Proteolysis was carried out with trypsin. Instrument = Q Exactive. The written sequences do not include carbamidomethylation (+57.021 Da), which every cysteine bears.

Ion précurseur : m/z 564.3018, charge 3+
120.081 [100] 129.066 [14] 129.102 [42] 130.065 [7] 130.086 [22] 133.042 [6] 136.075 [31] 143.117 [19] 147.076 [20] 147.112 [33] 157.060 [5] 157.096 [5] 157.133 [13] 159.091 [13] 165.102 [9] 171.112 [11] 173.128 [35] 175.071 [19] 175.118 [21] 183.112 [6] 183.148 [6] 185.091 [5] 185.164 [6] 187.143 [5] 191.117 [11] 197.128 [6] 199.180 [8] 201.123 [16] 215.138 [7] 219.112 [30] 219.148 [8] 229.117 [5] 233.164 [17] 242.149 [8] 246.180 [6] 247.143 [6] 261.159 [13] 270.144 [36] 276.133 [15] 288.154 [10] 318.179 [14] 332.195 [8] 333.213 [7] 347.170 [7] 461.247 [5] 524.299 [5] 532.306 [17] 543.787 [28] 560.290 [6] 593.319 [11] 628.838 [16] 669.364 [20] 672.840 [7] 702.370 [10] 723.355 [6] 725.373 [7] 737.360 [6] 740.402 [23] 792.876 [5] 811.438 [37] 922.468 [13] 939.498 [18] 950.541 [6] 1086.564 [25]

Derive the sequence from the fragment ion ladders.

The precursor at m/z 564.3018 with charge 3+ has a neutral mass of 1689.884 Da.

Here is the y series, read from the C-terminus and starting from water plus a proton (19.018):
y1 147.112: +128.094 = K
y2 246.180: +99.068 = V
y3 333.213: +87.033 = S
y5 532.306: +199.093 = a gap that may be A + Q (this step gives no order)
y6 669.364: +137.058 = H
y7 740.402: +71.038 = A
y8 811.438: +71.036 = A
y9 939.498: +128.060 = Q
y10 1086.564: +147.066 = F
Between the last y ion and the whole peptide (MH+): 604.33 = an unassigned stretch

For the b series, read from the N-terminus and start from a proton (1.007):
b2 175.071: +174.064 = possibly S + S
b3 288.154: +113.083 = L/I

Given the precursor mass, the b ion at 288.154 and the y ion at 1086.564 break bonds that are 317.18 apart: an unassigned stretch

What the steps support is <174.064>L<317.18>FQAAH<199.093>SVK; they leave the rest open. Mass does not tell L from I, so L stands for either.

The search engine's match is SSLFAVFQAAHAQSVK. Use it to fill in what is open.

174.064 Da is SS, whose residues add up to 174.064.
317.18 Da is FAV, whose residues add up to 317.174.
199.093 Da is AQ, whose residues add up to 199.096.
Total: 1689.884 Da calculated, 1689.884 Da from the precursor.

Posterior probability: 99%
Fragment annotation: imm. F 120.081, y1-H2O 129.102, y8 811.438, b3-H2O 270.144, SL-CO internal 173.128, y1 147.112, FA internal 219.112, y10²⁺ 543.787, y10 1086.564, y7 740.402, y1-NH3 130.086, y6 669.364, a2 147.076, AV-CO internal 143.117, b2 175.071, y9 939.498, LF-CO internal 233.164, y5 532.306, SL internal 201.123, y12²⁺ 628.838, FQ internal 276.133, FAV internal 318.179, y9-NH3 922.468, LF internal 261.159, AV internal 171.112, y11²⁺ 593.319, FA-CO internal 191.117, y13²⁺ 702.370, b3 288.154, VF-CO internal 219.148, LFA internal 332.195, FQA internal 347.170, y3 333.213, VF internal 247.143, b14²⁺ 723.355, SL-H2O internal 183.112, y2 246.180, y9-H2O²⁺ 461.247, b2-H2O 157.060